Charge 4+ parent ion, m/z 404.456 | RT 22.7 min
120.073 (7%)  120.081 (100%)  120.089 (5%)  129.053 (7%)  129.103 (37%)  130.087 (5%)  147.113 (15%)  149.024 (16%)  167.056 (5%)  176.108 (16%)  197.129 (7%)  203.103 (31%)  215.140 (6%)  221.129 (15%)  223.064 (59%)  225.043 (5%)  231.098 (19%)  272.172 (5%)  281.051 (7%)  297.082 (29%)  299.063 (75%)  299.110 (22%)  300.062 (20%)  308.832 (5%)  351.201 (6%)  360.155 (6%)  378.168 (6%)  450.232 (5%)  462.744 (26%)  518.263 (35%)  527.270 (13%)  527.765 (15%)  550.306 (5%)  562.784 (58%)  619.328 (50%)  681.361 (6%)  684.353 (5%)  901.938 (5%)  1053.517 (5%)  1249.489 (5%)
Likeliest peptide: FTELAEDKENYKK [99%]
Elemental formula: C72H111N17O25; Theoretical neutral mass: 1613.7937 Da; Explained intensity: 56%; Protein match: Heat shock protein HSP 90-alpha (HSP90AA1, P07900); Position in protein: 424-436; Taxon: Homo sapiens; Measured neutral mass: 1613.795 Da
Labelled peaks: 120.08 [imm F], 562.78 [y9^2], 619.33 [y10^2], 129.10 [y1-18], 518.26 [y8-18^2], 203.10 [int(TE-28)], 462.74 [y7^2], 231.10 [int(TE)], 221.13 [a2], 147.11 [y1], 527.27 [y8^2], 681.36 [y5], 378.17 [b3], 360.16 [b3-18], 1053.52 [y8], 308.83 [y7^3], 130.09 [y1-17]

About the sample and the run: The sample was prepared from Homo sapiens. Fragmentation by HCD.